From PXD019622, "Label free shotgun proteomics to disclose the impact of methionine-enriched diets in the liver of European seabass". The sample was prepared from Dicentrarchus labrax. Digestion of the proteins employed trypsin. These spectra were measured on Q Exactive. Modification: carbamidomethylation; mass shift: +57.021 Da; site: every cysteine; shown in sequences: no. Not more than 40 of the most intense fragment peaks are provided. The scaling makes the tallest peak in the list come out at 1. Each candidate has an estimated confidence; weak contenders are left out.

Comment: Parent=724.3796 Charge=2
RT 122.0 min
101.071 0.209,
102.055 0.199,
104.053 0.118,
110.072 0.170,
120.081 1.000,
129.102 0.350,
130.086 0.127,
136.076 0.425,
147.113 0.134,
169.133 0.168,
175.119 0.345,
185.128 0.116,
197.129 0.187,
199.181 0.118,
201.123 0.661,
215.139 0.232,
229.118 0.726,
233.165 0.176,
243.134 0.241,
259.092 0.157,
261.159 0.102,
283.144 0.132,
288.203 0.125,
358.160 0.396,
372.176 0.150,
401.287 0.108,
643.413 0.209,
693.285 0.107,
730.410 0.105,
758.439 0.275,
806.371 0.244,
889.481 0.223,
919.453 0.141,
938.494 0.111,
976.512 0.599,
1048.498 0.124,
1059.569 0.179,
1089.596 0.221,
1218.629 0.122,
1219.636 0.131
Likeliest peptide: VEELSMDLEILR with an M+1 precursor [0.99]
Modified residues: none | Explained intensity: 54% | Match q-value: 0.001 | From protein: Dynactin subunit 1 (LOC127379281, A0A8C4EDC8) | Organism: Dicentrarchus labrax | Stretches of unproven order: V1-E2, L8-E9
What each peak is:
101.071 0.209 [none],
102.055 0.199 [immonium E],
104.053 0.118 [immonium M],
110.072 0.170 [none],
120.081 1.000 [none],
129.102 0.350 [none],
130.086 0.127 [none],
136.076 0.425 [none],
147.113 0.134 [none],
169.133 0.168 [none],
175.119 0.345 [y1],
185.128 0.116 [none],
197.129 0.187 [none],
199.181 0.118 [none],
201.123 0.661 [a2],
215.139 0.232 [internal EL-CO],
229.118 0.726 [b2],
233.165 0.176 [none],
243.134 0.241 [internal EL],
259.092 0.157 [internal EE],
261.159 0.102 [none],
283.144 0.132 [none],
288.203 0.125 [y2],
358.160 0.396 [b3],
372.176 0.150 [internal EEL],
401.287 0.108 [y3],
643.413 0.209 [y5],
693.285 0.107 [none],
730.410 0.105 [none],
758.439 0.275 [y6],
806.371 0.244 [none],
889.481 0.223 [y7],
919.453 0.141 [none],
938.494 0.111 [none],
976.512 0.599 [y8],
1048.498 0.124 [none],
1059.569 0.179 [none],
1089.596 0.221 [y9],
1218.629 0.122 [y10],
1219.636 0.131 [y10 M+1]